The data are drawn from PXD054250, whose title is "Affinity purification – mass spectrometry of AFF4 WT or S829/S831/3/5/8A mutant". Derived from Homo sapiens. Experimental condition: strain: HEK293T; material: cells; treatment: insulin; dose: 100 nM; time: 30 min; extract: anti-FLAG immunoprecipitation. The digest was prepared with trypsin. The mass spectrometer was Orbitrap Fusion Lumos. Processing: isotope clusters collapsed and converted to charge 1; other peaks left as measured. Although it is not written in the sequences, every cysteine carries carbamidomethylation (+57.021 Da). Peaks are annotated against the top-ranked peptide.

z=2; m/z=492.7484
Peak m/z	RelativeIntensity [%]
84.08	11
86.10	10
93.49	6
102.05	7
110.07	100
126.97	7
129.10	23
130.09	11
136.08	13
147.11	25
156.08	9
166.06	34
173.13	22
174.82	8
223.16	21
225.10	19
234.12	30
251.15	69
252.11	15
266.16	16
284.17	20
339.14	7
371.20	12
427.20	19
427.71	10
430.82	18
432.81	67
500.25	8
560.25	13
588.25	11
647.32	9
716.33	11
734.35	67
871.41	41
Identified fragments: 147.11 is y1 | 284.17 is y2 | 371.20 is y3 | 500.25 is y4 | 647.32 is y5 | 734.35 is y6 | 871.41 is y7 | 251.15 is b2 | 129.10 is y1-H2O | 130.09 is y1-NH3 | 266.16 is y2-H2O | 427.20 is y7-H2O++ | 234.12 is b4-H2O++ | 223.16 is a2 | 225.10 is int(HS) | 84.08 is K-NH3 immonium | 86.10 is L/I immonium | 102.05 is E immonium | 110.07 is H immonium
Call: LHSFESHK, very high
Modifications: none
Chemical formula: C44H65N13O13
Mass error: -0.2 ppm
Cleavages seen: 7 of 7
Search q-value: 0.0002
Protein match: Histone-binding protein RBBP4 (RBBP4, Q09028)
Precursor neutral mass: 983.482 Da
Order taken from the database: none